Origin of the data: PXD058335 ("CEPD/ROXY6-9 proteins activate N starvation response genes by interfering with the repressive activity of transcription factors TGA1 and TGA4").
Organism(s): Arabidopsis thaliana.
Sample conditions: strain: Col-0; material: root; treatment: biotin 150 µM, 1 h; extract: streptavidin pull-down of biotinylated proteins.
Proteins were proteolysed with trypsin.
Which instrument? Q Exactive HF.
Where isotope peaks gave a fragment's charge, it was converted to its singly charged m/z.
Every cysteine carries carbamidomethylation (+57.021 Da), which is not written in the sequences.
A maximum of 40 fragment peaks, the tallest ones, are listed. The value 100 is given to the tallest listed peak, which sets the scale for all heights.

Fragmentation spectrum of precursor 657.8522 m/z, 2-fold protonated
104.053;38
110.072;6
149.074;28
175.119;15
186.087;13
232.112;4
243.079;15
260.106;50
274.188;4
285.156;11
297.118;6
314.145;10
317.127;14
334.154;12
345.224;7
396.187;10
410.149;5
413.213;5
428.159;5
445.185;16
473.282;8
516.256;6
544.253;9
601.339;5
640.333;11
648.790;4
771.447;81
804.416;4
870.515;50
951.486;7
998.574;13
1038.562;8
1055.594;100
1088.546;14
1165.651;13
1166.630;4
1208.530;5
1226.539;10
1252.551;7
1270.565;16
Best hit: MQGQVIGQQAVR, probability 99%
Modified residues: none; Chemical formula: C54H95N19O17S; Precursor mass error: +1.9 ppm; Matched intensity: 76%; Neutral mass: 1313.690 Da; Order taken from the database: M1-Q2, I6-G7
Peak identities: 104.053 (Imm-M), 175.119 (y1), 186.087 (QG internal), 232.112 (a2), 243.079 (b2-NH3), 260.106 (b2), 274.188 (y2), 285.156 (GQV internal), 314.145 (QGQ internal), 317.127 (b3), 345.224 (y3), 413.213 (QGQV internal), 428.159 (b4-NH3), 445.185 (b4), 473.282 (y4), 516.256 (a5), 544.253 (b5), 601.339 (y5), 771.447 (y7), 870.515 (y8), 998.574 (y9), 1038.562 (y10-NH3), 1055.594 (y10), 1166.630 (y11-NH3)